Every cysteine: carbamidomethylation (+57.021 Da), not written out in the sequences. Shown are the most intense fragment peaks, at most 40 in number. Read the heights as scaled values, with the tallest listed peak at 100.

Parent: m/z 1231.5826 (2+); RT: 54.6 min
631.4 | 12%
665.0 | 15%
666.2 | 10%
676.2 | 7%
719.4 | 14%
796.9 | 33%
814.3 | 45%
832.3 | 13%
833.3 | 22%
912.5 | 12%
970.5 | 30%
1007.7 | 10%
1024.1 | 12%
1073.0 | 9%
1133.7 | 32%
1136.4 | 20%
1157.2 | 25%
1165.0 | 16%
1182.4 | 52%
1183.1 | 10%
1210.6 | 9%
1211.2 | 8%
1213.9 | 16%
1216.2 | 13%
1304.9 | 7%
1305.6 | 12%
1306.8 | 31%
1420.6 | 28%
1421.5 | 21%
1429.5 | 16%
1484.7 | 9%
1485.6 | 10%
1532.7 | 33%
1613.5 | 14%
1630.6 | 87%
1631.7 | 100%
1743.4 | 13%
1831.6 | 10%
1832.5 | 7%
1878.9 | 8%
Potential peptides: {"AAEQMSTLPIDAPS[+79.9663]PLENLEQK": "probable"}
Mass error: +2.4 ppm | Cleavages seen: 6 of 21 | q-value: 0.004 | Protein's organism: Mus musculus | Observed mass: 2461.151 Da | Residues the ladder does not order: A1-T7, P9-I10, A12-S14, P15-E17, N18-K22
Peak annotations: 631.4 y5 | 719.4 b7 | 814.3 b8-18 | 832.3 b8 | 970.5 y8 | 1136.4 y10-98 | 1157.2 b11 | 1182.4 precursor-98^2 | 1210.6 b12-18 | 1211.2 b12-17 | 1305.6 y11 | 1420.6 y12 | 1421.5 y12 13C | 1532.7 y14-98 | 1613.5 y14-17 | 1630.6 y14 | 1631.7 y14 13C | 1831.6 b17 | 1832.5 b17 13C

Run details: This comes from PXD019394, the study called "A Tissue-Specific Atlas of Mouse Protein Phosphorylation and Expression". The biological material was derived from Mus musculus. Part of a tissue atlas of mouse protein expression and phosphorylation across nine tissues. These runs hold brain protein expression profiled by GeLC-MS, with 12 gel slices, and testis phosphoproteome profiled by SCX fractionation and IMAC enrichment, with 12 fractions each injected twice. Sample details: run type: fraction series; material: testis; extract: phosphopeptides, SCX-IMAC enrichment; fraction: 3. The proteins were cleaved with trypsin. Instrument and fragmentation method: LTQ Orbitrap, CID. MS2 resolution: low (0.5 m/z tolerance).